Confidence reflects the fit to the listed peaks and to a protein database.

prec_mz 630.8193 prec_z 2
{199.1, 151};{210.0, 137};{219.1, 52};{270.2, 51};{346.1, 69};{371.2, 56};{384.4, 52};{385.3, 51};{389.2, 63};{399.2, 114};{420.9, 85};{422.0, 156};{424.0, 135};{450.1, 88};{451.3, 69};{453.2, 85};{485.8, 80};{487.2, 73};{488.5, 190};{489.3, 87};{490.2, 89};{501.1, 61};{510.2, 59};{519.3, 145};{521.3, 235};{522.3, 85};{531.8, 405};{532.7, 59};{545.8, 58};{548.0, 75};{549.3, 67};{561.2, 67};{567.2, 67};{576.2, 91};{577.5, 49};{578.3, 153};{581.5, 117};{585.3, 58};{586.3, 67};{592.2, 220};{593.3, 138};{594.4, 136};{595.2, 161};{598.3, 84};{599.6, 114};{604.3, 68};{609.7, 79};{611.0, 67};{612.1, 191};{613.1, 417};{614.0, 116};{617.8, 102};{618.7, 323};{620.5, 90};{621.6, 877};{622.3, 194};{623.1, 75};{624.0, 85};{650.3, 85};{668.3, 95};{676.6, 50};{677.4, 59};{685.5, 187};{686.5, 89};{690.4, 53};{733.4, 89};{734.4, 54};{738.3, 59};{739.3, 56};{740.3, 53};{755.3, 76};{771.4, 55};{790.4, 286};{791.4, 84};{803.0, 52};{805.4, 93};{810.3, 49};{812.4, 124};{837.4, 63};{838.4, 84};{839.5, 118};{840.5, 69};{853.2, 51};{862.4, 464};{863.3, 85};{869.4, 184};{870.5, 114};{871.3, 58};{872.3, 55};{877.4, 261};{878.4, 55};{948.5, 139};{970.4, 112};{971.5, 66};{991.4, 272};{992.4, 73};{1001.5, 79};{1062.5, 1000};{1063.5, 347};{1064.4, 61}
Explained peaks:
389.2,y3 +ELK
490.2,y4 +T
561.2,y5 +A
690.4,y6 +E
805.4,y7 +D
862.4,y8 +G
991.4,y9 +E
1062.5,y10 +A
531.8,y10++
581.5,y11++ +V
199.1,b2 +VV
270.2,b3 +A
399.2,b4 +E
771.4,b8
1001.5,b10 +TE
621.6,parent-H2O++
863.3,y8 13C
992.4,y9 13C
1063.5,y10 13C
Peptide matches:
1) VVAEGDEATELK (prob. 0.99)
Chemical formula: C53H89N13O22 | Calculated monoisotopic mass: 1259.6245 Da | Bonds covered: 10 of 11 | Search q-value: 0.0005 | Observed mass: 1259.624 Da

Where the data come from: Enzymatic digestion was performed using trypsin. Fragmentation was carried out by CID. The fragment scans are low resolution (about ±0.5 m/z).